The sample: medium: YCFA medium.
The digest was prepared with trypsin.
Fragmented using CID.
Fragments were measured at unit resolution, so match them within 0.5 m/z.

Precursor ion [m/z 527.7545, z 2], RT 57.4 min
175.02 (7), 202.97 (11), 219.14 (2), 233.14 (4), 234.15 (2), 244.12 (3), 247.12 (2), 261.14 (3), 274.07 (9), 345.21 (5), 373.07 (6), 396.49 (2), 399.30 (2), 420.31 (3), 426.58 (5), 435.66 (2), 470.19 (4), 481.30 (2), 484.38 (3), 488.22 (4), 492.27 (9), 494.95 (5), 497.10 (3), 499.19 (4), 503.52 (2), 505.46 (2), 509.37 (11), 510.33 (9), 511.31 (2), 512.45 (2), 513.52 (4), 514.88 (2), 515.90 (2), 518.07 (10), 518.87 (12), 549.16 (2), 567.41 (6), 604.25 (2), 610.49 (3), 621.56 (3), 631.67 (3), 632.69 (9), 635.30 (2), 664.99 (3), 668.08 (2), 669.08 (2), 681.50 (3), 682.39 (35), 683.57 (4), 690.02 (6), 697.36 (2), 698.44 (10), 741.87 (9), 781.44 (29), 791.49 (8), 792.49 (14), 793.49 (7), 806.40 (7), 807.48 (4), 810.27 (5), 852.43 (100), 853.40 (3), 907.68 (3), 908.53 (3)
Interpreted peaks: y3 +SWK (420.31), y4 +F (567.41), y5 +D (682.39), y6 +V (781.44), y7 +A (852.43), y8^2 +M (492.27), b2 +AM (202.97), b3 +A (274.07), b4 +V (373.07), b5 +D (488.22), b6 +F (635.30), b5-18 (470.19), a2 (175.02), a4 (345.21), prec-18^2 (518.87), y5 iso1 (683.57), y7 iso1 (853.40)
Top candidate: AMAVDFSWK
Conf.: 0.99
Calculated mass: 1053.4954 Da; Cleavages seen: 6 of 8; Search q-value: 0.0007; Species: Butyrivibrio fibrisolvens; Neutral mass: 1053.494 Da; Stretches of unproven order: S7-K9